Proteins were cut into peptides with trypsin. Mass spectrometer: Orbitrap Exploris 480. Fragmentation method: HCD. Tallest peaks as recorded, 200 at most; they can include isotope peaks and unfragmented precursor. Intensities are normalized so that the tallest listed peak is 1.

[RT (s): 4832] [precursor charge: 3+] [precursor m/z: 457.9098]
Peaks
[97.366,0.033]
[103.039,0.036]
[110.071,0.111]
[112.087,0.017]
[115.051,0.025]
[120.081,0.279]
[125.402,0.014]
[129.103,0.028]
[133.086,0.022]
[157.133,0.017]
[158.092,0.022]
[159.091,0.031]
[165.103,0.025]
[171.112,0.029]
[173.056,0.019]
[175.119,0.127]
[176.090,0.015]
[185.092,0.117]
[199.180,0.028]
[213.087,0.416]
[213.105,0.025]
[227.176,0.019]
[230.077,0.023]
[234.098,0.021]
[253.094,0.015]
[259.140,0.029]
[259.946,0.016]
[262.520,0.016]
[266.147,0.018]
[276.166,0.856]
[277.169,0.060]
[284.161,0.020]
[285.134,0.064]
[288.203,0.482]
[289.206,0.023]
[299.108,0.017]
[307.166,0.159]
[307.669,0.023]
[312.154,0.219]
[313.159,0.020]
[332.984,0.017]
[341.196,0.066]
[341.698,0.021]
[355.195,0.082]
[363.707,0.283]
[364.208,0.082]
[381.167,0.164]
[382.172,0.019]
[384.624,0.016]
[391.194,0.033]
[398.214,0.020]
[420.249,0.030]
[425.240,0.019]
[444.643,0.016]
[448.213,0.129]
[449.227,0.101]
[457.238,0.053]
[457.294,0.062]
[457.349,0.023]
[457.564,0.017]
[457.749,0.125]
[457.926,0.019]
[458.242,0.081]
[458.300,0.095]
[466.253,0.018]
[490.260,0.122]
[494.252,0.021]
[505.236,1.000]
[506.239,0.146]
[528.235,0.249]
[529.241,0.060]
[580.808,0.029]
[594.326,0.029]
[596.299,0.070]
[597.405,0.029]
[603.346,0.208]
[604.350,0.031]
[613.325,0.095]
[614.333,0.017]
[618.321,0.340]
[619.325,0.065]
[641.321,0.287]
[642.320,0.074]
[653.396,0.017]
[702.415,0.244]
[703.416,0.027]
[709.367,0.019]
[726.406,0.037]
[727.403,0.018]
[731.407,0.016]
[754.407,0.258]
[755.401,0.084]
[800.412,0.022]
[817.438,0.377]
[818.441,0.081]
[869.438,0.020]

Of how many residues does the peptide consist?
It contains 12 residues.

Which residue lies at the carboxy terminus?
Arginine (R).

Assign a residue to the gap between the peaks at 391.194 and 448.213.
Delta = 57.019; match: glycine (G) (residue mass 57.021).

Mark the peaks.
{"110.071": "immonium H", "112.087": "immonium R-NH3", "115.051": "internal GG", "120.081": "immonium F", "158.092": "y(1)-NH3", "159.091": "immonium W", "171.112": "internal LG", "173.056": "internal GD", "175.119": "y(1)", "199.180": "internal IL-CO", "227.176": "internal IL", "230.077": "internal GGD", "259.140": "y(2)-NH3", "276.166": "y(2)", "277.169": "y(2) isotope", "285.134": "internal HF", "312.154": "b(5)-H2O^2", "381.167": "b(3)", "382.172": "b(3) isotope", "391.194": "y(3)", "425.240": "b(7)-H2O^2", "448.213": "y(4)", "505.236": "y(5)", "506.239": "y(5) isotope", "528.235": "b(4)", "529.241": "b(4) isotope", "613.325": "a(5)", "614.333": "a(5) isotope", "618.321": "y(6)", "619.325": "y(6) isotope", "641.321": "b(5)", "642.320": "b(5) isotope", "726.406": "a(6)", "727.403": "a(6) isotope", "731.407": "y(7)", "754.407": "b(6)"}

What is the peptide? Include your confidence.
GWHFILLGGDTR [very strong]

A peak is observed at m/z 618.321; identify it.
The ion y(6) accounts for m/z 618.321: the last 6 residues (LGGDTR), charge 1+.

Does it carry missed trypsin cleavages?
There are none.

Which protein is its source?
FAS1-like dehydratase domain-containing protein (Pden_0194, A1AYG6), residues 44 to 55.

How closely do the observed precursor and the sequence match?
Calc. m/z 457.9104, error -1.4 ppm.